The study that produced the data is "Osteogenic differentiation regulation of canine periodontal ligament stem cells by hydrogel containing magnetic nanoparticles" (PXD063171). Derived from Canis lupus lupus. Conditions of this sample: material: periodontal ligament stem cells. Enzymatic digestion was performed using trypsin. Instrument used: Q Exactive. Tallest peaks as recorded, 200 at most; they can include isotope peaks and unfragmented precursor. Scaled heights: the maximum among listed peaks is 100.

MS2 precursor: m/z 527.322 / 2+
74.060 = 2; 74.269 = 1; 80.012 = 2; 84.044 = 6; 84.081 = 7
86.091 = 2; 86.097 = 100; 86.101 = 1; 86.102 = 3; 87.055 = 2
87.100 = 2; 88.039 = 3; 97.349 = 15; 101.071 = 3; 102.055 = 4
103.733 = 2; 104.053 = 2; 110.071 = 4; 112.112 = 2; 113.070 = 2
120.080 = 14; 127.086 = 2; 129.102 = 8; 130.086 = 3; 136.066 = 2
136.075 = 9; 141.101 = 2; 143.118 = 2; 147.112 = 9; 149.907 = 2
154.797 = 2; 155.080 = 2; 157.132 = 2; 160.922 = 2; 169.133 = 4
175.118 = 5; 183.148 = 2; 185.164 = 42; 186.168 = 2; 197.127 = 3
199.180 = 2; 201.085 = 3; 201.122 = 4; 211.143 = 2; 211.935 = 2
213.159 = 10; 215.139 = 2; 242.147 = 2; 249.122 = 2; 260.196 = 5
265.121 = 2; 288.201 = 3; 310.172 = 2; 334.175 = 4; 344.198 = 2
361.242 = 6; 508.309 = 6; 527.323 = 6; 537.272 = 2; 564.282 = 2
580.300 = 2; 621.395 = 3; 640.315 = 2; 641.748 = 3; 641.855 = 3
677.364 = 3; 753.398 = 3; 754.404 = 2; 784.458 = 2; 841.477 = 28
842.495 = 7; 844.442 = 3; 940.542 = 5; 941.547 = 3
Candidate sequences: {"IVGYIFTLK": 0.99}
Modified residues: none
Cleavages seen: 8 of 8
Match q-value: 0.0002
Neutral mass: 1052.629 Da
Order not shown by the fragments: none
Labelled peaks:
- immonium L/I, 86.097
- a2+, 185.164
- y7+, 841.477
- immonium F, 120.080
- b2+, 213.159
- immonium Y, 136.075
- y1+, 147.112
- y1-H2O+, 129.102
- immonium K-NH3, 84.081
- y4+, 508.309
- y3+, 361.242
- y8+, 940.542
- y2+, 260.196
- int GYI, 334.175
- y1-NH3+, 130.086
- y8+ M+1, 941.547
- y5+, 621.395
- int TL-H2O, 197.127
- int TL, 215.139
- int FT, 249.122
- a2+ M+1, 186.168
- y6+, 784.458
- immonium T, 74.060